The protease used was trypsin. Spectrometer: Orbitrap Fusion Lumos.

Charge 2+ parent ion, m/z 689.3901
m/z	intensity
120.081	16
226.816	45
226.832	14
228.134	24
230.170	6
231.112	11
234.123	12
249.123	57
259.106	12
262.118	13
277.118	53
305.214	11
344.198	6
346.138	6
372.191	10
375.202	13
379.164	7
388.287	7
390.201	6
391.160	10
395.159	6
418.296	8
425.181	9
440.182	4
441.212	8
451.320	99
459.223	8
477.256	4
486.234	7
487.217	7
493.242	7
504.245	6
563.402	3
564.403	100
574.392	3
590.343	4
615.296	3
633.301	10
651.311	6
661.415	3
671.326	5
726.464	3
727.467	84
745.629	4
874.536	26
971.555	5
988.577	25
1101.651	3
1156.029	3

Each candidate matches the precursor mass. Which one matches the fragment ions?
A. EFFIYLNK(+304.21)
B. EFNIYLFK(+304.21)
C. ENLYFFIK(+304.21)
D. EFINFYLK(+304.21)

Option D, EFINFYLK(+304.21). Compare the matched b and y ions: 3 for A, 6 for B, 2 for C and 10 for D.

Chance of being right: 99%
Identified fragments: F immonium at 120.081 | internal IN at 228.134 | internal NF-CO at 234.123 | a2 at 249.123 | b2-H2O at 259.106 | internal NF at 262.118 | b2 at 277.118 | cleaved tag at 305.214 | b3-H2O at 372.191 | internal FIN at 375.202 | b3 at 390.201 | internal NFY at 425.181 | y1 at 451.320 | b4-H2O at 486.234 | b4-NH3 at 487.217 | b4 at 504.245 | y2 at 564.403 | b5-H2O at 633.301 | b5 at 651.311 | y3 at 727.467 | y4 at 874.536 | y5-NH3 at 971.555 | y5 at 988.577 | y6 at 1101.651